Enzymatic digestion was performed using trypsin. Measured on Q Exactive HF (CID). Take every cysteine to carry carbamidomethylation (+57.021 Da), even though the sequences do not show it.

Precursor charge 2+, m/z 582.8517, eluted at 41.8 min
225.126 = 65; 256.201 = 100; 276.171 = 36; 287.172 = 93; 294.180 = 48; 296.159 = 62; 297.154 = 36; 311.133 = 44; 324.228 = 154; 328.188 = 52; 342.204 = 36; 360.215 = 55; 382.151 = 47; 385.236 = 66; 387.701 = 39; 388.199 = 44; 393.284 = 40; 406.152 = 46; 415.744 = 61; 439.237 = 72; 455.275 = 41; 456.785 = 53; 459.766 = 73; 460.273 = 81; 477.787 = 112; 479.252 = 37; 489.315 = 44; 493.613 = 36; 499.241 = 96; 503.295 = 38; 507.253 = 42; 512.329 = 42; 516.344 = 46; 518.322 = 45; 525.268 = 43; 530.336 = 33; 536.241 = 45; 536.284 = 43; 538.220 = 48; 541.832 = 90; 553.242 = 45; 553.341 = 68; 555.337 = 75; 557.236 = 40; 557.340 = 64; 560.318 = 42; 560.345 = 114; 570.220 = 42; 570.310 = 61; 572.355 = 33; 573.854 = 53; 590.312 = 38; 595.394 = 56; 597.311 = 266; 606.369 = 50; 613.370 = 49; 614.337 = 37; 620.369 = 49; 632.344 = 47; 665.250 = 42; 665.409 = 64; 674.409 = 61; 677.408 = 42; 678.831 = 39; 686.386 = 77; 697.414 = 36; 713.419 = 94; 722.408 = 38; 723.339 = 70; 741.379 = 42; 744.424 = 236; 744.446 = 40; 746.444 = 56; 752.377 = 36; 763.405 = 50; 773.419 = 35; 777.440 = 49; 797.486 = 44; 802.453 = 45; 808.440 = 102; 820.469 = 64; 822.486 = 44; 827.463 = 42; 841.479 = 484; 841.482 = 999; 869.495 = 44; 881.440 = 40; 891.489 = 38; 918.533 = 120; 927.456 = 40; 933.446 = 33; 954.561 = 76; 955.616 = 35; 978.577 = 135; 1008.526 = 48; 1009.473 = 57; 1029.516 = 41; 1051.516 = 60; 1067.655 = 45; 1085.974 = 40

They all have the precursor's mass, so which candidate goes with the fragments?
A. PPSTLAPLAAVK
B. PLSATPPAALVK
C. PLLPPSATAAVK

The peptide is PLLPPSATAAVK (C).

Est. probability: 99%
Annotated peaks:
| m/z | ion |
|---|---|
| 560.345 | y6 |
| 744.424 | y8 |
| 841.479 | y9 |
| 954.561 | y10 |
| 477.787 | y10 2+ |
| 1067.655 | y11 |
| 324.228 | b3 |
| 777.440 | b8 |
| 573.854 | precursor-H2O 2+ |